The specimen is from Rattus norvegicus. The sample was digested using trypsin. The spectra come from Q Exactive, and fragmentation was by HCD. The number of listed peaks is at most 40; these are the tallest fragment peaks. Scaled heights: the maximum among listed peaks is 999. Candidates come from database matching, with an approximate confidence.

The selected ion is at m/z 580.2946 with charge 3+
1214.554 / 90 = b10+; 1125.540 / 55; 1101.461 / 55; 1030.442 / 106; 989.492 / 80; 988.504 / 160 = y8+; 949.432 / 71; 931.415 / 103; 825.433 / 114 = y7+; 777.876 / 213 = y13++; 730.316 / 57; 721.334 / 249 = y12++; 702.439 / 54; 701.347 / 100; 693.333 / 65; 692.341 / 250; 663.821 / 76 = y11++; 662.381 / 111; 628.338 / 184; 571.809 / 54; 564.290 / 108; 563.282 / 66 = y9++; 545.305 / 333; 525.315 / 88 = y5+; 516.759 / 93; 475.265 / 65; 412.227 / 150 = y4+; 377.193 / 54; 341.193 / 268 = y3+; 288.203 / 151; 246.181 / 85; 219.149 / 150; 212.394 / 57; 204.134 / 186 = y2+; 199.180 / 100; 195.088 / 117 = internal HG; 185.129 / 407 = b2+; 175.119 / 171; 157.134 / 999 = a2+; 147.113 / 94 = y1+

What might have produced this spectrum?
ALLN[Deamidated]NSHYYHLAHGK (90%) / ALLNN[Deamidated]SHYYHLAHGK (5%)
Too few site-determining ions to place the modification firmly.